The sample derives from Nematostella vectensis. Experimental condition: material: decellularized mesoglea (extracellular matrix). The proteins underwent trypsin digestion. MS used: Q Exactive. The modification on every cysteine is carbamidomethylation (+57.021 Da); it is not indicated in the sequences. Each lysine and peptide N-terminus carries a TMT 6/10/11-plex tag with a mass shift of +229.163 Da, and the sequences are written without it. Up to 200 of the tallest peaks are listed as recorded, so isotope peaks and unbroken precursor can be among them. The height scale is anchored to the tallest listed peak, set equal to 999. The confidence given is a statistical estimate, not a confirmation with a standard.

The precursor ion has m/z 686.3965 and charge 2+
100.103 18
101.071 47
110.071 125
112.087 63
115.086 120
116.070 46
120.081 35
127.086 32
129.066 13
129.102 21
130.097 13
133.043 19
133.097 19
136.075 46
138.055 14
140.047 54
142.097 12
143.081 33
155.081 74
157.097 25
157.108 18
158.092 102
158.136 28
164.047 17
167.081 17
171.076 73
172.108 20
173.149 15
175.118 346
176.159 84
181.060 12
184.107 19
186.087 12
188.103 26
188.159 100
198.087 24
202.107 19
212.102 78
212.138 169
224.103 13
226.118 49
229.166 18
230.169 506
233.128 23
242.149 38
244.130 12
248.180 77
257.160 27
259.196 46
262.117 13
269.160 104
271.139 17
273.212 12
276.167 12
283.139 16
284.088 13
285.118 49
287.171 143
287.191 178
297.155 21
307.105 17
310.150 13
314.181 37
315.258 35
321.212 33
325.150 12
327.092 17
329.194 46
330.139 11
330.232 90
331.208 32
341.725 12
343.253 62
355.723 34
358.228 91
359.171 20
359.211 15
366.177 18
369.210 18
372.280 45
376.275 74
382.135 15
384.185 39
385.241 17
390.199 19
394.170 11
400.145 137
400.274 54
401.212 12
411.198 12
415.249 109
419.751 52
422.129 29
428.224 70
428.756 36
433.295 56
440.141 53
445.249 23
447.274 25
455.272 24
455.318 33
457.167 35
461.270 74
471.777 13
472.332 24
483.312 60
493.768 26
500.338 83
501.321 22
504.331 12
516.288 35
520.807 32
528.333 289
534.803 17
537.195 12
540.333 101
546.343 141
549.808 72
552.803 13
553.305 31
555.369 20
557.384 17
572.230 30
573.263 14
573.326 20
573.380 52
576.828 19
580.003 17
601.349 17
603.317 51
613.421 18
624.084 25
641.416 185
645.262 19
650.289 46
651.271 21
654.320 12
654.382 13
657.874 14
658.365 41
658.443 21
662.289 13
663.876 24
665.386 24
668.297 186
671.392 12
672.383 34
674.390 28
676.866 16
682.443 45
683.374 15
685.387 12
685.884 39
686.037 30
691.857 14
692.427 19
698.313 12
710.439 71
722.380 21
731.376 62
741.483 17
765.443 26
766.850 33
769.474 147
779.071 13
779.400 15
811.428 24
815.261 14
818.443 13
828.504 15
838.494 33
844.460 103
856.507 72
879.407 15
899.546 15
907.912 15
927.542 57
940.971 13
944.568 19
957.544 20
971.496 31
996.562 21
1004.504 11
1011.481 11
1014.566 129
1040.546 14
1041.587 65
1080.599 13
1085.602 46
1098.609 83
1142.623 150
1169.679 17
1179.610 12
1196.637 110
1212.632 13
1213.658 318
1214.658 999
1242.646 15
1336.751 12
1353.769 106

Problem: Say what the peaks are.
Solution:
101.071,immonium Q
112.087,immonium R-17
157.108,y1-18
158.092,y1-17
175.118,y1
230.169,intact tag
242.149,AGI internal
257.160,y2-17
259.196,a1
271.139,NGV internal
287.191,b1
314.181,y3-17
330.139,SANG internal
330.232,a2
331.208,y3
358.228,b2
415.249,b3
428.224,y4-17
445.249,y4
500.338,a4
516.288,y5
528.333,b4
603.317,y6
613.421,a5
641.416,b5
731.376,y7
741.483,a6
769.474,b6
838.494,b7-18
844.460,y8
856.507,b7
899.546,a8
927.542,b8
957.544,y9
996.562,y10-18
1014.566,y10
1041.587,b9
1080.599,b10-18
1085.602,y11
1098.609,b10

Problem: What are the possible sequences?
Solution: GAGILQSANGVR
Match probability: 0.99
Other possibilities: none

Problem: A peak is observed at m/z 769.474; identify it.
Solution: m/z 769.474 is b6: the first 6 residues (GAGILQ), charge 1+.

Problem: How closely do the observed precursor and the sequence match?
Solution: By calculation the m/z is 686.3989, which means an error of -3.5 ppm.